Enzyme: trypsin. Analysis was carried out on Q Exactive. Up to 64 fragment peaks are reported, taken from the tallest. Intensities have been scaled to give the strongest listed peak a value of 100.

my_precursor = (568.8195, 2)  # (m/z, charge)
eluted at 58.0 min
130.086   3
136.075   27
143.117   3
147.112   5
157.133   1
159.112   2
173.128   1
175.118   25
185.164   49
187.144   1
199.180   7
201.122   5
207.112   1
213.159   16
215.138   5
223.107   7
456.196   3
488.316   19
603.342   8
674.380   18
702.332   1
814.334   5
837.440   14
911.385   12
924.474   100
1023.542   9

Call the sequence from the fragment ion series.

The precursor ion at m/z 568.8195 carries charge 2+, so its neutral mass is 1135.624 Da.

From the C-terminus, the y series, with water plus one proton (19.018) as its origin:
y1 175.118: +156.100 = R
y ion 488.316: +313.198 = a gap, left open
y ion 603.342: +115.026 = D
y ion 674.380: +71.038 = A
y ion 837.440: +163.060 = Y
y ion 924.474: +87.034 = S
y ion 1023.542: +99.068 = V
MH+ - last y ion: 113.09 = L/I

These singly charged ions give only part of the sequence: LVSYAD[gap 313.198]R. Leu and Ile weigh the same, so both are written L.

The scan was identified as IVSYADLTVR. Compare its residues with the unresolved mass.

313.198 = LTV (calculated 313.200)
Its calculated mass is 1135.624 Da, and the precursor gives 1135.624.

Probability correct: 0.99
What each peak is: y8 at 924.474 | a2 at 185.164 | immonium Y at 136.075 | y1 at 175.118 | y4 at 488.316 | y6 at 674.380 | b2 at 213.159 | y7 at 837.440 | y9 at 1023.542 | y5 at 603.342 | internal-TV at 201.122 | internal-LT at 215.138 | internal-LT-CO at 187.144 | internal-TV-CO at 173.128